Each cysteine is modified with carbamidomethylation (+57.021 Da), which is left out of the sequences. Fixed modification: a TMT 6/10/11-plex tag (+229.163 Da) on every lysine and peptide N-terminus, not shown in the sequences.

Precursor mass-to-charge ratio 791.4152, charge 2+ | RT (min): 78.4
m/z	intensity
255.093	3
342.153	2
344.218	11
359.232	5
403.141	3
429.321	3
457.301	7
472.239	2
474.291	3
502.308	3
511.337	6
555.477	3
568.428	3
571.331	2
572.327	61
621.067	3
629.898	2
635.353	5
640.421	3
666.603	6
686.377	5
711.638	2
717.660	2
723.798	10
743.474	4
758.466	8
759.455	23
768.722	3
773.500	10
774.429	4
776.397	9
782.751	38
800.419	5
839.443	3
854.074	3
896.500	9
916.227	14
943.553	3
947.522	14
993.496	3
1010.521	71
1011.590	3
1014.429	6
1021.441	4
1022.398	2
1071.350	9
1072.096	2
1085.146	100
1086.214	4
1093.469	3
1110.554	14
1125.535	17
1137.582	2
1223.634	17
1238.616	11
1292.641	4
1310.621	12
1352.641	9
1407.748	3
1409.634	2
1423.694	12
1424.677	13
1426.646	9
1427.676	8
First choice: NLDNGGFYISPR (secure, 99%)
PTMs: only the fixed ones
Elemental formula: C68[13C]4H109N18[15N]O21
Calculated monoisotopic mass: 1580.8150 Da
Cleavages seen: 10 of 11
Source protein: Tyrosine-protein kinase Lck (LCK, P06239)
Residues: 185-196
Protein's organism: Homo sapiens
Observed mass: 1580.816 Da
Explained peaks: 344.218 -> b1, 457.301 -> b2, 572.327 -> b3, 635.353 -> y5, 686.377 -> b4, 800.419 -> b6, 839.443 -> y7, 993.496 -> y9-NH3, 1010.521 -> y9, 1110.554 -> b8, 1125.535 -> y10, 1223.634 -> b9, 1238.616 -> y11, 1292.641 -> b10-H2O, 1407.748 -> b11

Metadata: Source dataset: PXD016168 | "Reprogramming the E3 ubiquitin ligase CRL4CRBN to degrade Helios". Material from Homo sapiens was analysed. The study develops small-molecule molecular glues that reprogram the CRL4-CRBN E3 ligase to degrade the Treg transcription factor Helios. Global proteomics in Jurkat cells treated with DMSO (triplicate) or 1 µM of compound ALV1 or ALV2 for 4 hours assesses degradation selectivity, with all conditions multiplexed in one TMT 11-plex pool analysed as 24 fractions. Sample details: run type: fraction series; strain: Jurkat; material: cells; health: T-cell acute lymphoblastic leukemia cell line; time: 4 hours; tmt channels: vehicle (DMSO) x3, ALV1 1 µM, ALV2 1 µM; fraction: 3. Enzyme used for proteolysis: trypsin. Fragmentation by CID; spectra measured on Orbitrap Fusion Lumos.